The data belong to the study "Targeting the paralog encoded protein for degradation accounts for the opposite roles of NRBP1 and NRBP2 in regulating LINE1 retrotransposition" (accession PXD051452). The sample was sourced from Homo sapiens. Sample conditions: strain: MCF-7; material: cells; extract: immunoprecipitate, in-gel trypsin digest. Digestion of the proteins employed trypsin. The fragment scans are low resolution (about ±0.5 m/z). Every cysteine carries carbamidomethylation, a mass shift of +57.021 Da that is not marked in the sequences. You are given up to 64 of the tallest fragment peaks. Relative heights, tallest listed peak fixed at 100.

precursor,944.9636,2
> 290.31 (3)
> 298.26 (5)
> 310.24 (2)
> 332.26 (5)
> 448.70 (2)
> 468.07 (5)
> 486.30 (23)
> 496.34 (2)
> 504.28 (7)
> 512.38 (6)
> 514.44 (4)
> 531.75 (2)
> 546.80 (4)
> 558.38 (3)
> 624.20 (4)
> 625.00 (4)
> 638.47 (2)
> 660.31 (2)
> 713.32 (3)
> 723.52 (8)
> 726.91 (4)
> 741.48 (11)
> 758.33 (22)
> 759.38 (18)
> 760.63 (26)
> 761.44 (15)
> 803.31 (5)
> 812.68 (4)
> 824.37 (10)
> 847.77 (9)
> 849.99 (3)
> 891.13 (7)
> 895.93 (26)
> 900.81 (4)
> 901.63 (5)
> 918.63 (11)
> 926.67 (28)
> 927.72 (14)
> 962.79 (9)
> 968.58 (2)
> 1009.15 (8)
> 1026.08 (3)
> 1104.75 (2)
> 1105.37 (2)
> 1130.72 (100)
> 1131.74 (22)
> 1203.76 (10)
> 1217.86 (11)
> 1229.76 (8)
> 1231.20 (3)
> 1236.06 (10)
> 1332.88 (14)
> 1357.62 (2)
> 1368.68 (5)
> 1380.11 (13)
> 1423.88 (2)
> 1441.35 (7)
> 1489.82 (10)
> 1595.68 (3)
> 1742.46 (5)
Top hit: [Acetyl]-ECSLQVPEDELVSTLK - 0.40
Fragment ions:
332.26 b2
504.28 a4
514.44 b4-H2O
660.31 b5
741.48 b6-H2O
968.58 b8-NH3
1130.72 y10
1131.74 y10 M+1
1423.88 b12-H2O